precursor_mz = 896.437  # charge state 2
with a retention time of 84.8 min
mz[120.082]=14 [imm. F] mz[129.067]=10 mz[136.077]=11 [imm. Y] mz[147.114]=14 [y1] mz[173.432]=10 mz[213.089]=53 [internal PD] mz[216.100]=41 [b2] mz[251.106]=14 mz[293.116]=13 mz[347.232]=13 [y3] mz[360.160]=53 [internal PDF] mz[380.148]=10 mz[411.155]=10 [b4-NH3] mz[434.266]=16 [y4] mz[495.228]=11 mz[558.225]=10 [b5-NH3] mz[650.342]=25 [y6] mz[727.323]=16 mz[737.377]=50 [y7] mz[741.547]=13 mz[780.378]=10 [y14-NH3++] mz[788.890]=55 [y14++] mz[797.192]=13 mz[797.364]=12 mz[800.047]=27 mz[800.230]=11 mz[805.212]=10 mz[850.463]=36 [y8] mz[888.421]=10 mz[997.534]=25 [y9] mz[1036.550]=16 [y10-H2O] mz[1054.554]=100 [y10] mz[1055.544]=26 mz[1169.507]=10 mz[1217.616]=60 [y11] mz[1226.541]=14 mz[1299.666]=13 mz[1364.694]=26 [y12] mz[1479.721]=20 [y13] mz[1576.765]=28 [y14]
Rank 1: TNPDFYGFISSESSIK (confident, 99%)
Formula: C81H118N18O28

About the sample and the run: Cleaved with trypsin. Instrument = Orbitrap Fusion; fragmentation = HCD.